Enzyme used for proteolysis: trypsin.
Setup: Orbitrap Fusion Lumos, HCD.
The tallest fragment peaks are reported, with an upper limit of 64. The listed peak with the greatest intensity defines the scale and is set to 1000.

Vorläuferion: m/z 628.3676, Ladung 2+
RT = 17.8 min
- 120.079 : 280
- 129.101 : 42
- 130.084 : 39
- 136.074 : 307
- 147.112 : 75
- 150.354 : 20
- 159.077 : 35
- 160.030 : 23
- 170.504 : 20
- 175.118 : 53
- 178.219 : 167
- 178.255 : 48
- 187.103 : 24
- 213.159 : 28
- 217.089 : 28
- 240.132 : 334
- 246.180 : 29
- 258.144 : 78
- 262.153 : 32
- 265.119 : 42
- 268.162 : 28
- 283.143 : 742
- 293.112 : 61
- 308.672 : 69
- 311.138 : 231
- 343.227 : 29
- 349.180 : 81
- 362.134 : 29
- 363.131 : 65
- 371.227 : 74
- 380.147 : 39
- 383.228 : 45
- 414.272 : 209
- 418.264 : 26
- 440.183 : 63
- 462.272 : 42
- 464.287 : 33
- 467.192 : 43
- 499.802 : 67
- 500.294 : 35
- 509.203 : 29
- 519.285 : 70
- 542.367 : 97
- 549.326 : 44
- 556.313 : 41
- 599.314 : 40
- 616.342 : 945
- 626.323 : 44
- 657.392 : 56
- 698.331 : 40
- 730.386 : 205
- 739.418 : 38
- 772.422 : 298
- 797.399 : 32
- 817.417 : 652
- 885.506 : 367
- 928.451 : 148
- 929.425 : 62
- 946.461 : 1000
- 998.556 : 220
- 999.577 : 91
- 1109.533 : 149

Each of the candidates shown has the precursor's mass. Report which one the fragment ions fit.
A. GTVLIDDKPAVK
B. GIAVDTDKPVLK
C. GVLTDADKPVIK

Option A. Series b and y, matched ions: 12 for A, 1 for B and 3 for C.

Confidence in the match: very strong
Peak annotations: 885.506 -> y8, 240.132 -> b3-18, 772.422 -> y7, 414.272 -> y4, 542.367 -> y5, 258.144 -> b3, 147.112 -> y1, 371.227 -> b4, 499.802 -> y9^2, 657.392 -> y6, 549.326 -> y10^2, 129.101 -> y1-18, 130.084 -> y1-17, 159.077 -> b2, 246.180 -> y2
Likely interfering peptide: FYESNPGLSSR [z=2] - 175.118 -> y1, 262.153 -> y2, 311.138 -> b2, 349.180 -> y3, 440.183 -> b3, 519.285 -> y5, 616.342 -> y6, 730.386 -> y7, 817.417 -> y8, 946.461 -> y9